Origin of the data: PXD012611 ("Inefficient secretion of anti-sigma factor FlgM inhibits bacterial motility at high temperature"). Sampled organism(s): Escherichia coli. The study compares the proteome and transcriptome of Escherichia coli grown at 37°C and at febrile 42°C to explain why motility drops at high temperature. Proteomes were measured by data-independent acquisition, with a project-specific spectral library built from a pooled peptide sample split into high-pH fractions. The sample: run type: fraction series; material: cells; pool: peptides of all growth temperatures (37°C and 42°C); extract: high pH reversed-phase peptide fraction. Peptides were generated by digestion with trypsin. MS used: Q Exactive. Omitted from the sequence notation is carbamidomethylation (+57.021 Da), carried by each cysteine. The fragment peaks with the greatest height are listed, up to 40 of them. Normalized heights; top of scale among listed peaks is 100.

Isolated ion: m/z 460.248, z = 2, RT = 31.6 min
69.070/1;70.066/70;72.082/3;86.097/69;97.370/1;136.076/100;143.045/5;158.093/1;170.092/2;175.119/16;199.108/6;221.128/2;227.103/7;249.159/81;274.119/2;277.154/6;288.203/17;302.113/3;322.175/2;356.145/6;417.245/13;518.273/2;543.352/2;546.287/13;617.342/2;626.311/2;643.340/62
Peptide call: YIPEELR
How sure: 99%
Other possibilities: none in contention
Mods: none
Elemental formula: C42H66N10O13
Theoretical neutral mass: 918.4811 Da
Matched intensity: 95%
Cleavages seen: 5 of 6
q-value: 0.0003
Protein match: Fumarate hydratase class I, aerobic (fumA, Q8X4P8)
Position in protein: 345-351
Residues whose order the peaks leave open: Y1-I2
Fragment annotation: imm. P 70.066, imm. L/I 86.097, imm. Y 136.076, y(1)-NH3 158.093, y(1) 175.119, int(PE-CO) 199.108, int(PE) 227.103, a(2) 249.159, b(2) 277.154, y(2) 288.203, y(5)(2+) 322.175, int(PEE) 356.145, y(3) 417.245, y(4) 546.287, y(5)-NH3 626.311, y(5) 643.340